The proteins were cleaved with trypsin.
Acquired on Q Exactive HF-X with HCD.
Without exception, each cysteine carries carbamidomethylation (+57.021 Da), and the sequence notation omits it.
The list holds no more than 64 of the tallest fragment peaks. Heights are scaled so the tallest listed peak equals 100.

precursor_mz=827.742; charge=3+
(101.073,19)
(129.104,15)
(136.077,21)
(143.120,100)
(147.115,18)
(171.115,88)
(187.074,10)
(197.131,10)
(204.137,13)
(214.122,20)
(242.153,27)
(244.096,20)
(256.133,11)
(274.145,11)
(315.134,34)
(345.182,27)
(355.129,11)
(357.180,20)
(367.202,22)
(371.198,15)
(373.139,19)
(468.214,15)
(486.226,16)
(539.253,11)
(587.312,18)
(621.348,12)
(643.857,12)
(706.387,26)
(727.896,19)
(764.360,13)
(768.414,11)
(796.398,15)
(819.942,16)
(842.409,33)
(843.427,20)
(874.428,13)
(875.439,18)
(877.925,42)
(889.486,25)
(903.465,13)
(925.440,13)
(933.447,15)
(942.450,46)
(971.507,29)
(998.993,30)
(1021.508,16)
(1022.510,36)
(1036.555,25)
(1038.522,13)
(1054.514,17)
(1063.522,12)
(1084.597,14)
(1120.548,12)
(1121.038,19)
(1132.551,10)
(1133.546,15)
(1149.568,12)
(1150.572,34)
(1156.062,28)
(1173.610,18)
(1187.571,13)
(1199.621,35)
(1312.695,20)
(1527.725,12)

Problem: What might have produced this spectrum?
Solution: {"AVADQLEAGVDTSWLEKEGDGYK": "99%"}

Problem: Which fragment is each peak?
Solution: [(147.115, "y1"), (367.202, "y3"), (539.253, "y5"), (796.398, "y7"), (925.440, "y8"), (1038.522, "y9"), (1527.725, "y13"), (764.360, "y13++"), (842.409, "y15++"), (877.925, "y16++"), (942.450, "y17++"), (998.993, "y18++"), (1120.548, "y20++"), (1156.062, "y21++"), (171.115, "b2"), (242.153, "b3"), (357.180, "b4"), (129.104, "y1-H2O"), (1021.508, "y9-NH3"), (933.447, "y17-H2O++"), (1054.514, "y19-NH3++"), (468.214, "b5-NH3"), (143.120, "a2"), (187.074, "AD internal"), (244.096, "DQ internal"), (315.134, "ADQ internal"), (371.198, "QLE internal"), (486.226, "DQLE internal"), (101.073, "immonium Q"), (136.077, "immonium Y")]